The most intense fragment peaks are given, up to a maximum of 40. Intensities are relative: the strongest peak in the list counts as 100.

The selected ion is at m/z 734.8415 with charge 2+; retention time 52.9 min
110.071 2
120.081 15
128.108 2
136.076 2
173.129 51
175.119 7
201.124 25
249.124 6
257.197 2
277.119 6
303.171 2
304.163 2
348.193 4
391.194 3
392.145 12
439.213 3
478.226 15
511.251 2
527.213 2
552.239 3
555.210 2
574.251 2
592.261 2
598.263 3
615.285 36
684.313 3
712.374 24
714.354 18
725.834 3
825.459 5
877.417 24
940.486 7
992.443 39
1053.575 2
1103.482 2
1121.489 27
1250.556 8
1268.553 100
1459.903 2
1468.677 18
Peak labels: 1268.553 y10 | 173.129 a2 | 992.443 y8 | 615.285 y5 | 1121.489 y9 | 201.124 b2 | 877.417 y7 | 1468.677 p | 714.354 y6 | 478.226 y4 | 120.081 F immonium | 392.145 internal FED | 1250.556 y10-H2O | 175.119 y1 | 277.119 internal FE | 249.124 internal FE-CO | 348.193 b3 | 684.313 y11++ | 391.194 y3 | 439.213 y7++ | 725.834 p-H2O++ | 552.239 y9-H2O++ | 598.263 y5-NH3 | 1103.482 y9-H2O | 110.071 H immonium | 574.251 b5-H2O | 592.261 b5 | 555.210 internal FEDY | 304.163 y2 | 136.076 Y immonium
Leading candidate: TVFEDYVHSSER, confident
Mods: none
Formula: C64H93N17O23
Theoretical neutral mass: 1467.6630 Da
Error: +3.7 ppm
Explained intensity: 90%
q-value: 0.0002
From protein: ATP-dependent DNA helicase DDX31 (DDX31, Q9H8H2)
Position in protein: 695-706
Precursor neutral mass: 1467.668 Da
Order taken from the database: none

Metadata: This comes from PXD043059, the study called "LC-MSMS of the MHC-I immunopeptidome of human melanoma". The origin of the sample is Homo sapiens. The analysis was done without digesting the sample with a protease. Acquisition was done on orbitrap.